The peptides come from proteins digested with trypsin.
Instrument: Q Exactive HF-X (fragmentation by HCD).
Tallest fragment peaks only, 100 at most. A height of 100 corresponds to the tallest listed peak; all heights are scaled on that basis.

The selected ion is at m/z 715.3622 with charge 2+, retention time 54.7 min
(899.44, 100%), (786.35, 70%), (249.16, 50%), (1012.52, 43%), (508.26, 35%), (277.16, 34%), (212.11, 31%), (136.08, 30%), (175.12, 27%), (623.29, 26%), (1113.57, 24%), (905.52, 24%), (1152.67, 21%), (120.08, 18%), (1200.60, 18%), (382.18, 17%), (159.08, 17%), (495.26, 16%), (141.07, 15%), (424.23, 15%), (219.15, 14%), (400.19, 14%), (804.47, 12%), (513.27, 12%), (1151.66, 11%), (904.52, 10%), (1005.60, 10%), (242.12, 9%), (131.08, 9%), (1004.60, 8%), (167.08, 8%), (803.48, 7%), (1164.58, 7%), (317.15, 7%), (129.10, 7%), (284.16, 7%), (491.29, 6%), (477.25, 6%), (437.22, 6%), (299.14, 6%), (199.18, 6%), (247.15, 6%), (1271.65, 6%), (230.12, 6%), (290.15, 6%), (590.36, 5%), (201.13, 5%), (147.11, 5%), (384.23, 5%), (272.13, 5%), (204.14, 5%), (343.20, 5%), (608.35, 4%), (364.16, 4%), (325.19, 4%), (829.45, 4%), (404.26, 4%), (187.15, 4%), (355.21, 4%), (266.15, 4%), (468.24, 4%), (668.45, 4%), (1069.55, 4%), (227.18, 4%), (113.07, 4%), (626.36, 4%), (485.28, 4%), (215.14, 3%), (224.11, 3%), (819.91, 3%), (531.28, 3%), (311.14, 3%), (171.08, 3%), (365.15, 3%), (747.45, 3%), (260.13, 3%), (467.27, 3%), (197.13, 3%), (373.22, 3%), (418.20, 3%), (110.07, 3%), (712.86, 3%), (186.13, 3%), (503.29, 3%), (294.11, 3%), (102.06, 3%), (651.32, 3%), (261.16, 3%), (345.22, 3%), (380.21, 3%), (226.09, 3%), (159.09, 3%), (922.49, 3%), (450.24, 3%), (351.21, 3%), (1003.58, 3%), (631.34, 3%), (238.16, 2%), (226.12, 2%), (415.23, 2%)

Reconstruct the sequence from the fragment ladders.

Precursor at m/z 715.3622 and 2+, hence neutral mass 1428.710 Da.

y series, read from the C-terminus, starting from water plus a proton (19.018):
y1 175.12: +156.10 = R
y2 290.15: +115.03 = D
y3 437.22: +147.07 = F
y4 508.26: +71.04 = A
y5 623.29: +115.03 = D
y6 786.35: +163.06 = Y
y7 899.44: +113.09 = L/I
y8 1012.52: +113.08 = L/I
y9 1113.57: +101.05 = T
y10 1200.60: +87.03 = S
y11 1271.65: +71.05 = A
Final y -> MH+: 158.07 = a gap that may be A + S, or G + T (this step gives no order)

Beginning at a proton (1.007), read the b ions from the N-terminus:
b2 159.08: +158.07 = a gap that may be A + S, or G + T (this step gives no order)
b3 230.12: +71.04 = A
b4 317.15: +87.03 = S
b5 418.20: +101.05 = T
b6 531.28: +113.08 = L/I

Combined: [gap 158.07]ASTLLYDAFDR. These steps give only the mass of each gap. Read L as L or I.

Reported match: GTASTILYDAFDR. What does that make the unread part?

The gap of 158.07 is GT, calculated 158.069.
Calculated mass 1428.689 Da; observed 1428.710 Da.

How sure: 99%
Annotated peaks: imm. F = 120.08, a(2) = 131.08, imm. Y = 136.08, b(2)-H2O = 141.07, b(2) = 159.08, y(1) = 175.12, int(TI-CO) = 187.15, int(TI-H2O) = 197.13, int(IL-CO) = 199.18, b(3)-H2O = 212.11, int(TI) = 215.14, int(IL) = 227.18, b(3) = 230.12, int(TAS-H2O) = 242.12, int(TAS) = 260.13, y(2) = 290.15, b(4)-H2O = 299.14, b(4) = 317.15, b(5)-H2O = 400.19, b(5) = 418.20, y(3) = 437.22, int(TILY) = 491.29, y(4) = 508.26, b(6)-H2O = 513.27, b(6) = 531.28, y(5) = 623.29, b(7)-H2O = 626.36, y(6) = 786.35, y(7) = 899.44, y(8) = 1012.52, y(9) = 1113.57, y(10) = 1200.60, y(11) = 1271.65
Another precursor seems to contribute: YIFVTGGVVSSLGK, charge 2, m/z 713.91; its peaks: y(1) = 147.11, y(2) = 204.14, b(2) = 277.16, y(4) = 404.26, b(3) = 424.23, y(6) = 590.36, y(9) = 803.48, y(10) = 904.52